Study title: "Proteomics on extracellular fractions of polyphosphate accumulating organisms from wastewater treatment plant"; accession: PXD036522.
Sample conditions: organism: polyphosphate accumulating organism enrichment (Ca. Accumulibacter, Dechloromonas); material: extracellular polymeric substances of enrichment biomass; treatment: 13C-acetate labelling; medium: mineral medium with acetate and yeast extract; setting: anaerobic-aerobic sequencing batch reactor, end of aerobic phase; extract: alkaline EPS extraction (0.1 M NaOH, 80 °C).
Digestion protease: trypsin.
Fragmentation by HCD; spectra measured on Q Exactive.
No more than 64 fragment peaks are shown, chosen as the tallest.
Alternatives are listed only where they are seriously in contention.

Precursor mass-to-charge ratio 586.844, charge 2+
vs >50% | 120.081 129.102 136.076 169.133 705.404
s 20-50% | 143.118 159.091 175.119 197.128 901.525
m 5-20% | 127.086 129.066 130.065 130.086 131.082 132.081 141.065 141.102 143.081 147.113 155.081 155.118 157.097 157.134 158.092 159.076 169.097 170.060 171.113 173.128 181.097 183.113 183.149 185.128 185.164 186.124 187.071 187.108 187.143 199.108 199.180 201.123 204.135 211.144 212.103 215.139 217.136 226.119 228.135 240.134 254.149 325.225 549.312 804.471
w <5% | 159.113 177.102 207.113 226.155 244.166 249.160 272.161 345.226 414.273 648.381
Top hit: TGLPVGVGFGIR
Estimated confidence: 99%
Molecular formula: C54H89N15O14
Matched intensity: 34%
Bond coverage: 8 of 11
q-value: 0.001
Precursor neutral mass: 1171.673 Da
Order not shown by the fragments: T1-G2, G8-F9, G10-I11
Peak labels:
immonium F 120.081
y7 705.404
y1 175.119
y9 901.525
y5 549.312
y8 804.471
b2 159.076
b3-H2O 254.149
y1-NH3 158.092
a2 131.082
b2-H2O 141.065
b3 272.161
y6 648.381
y3 345.226
a3 244.166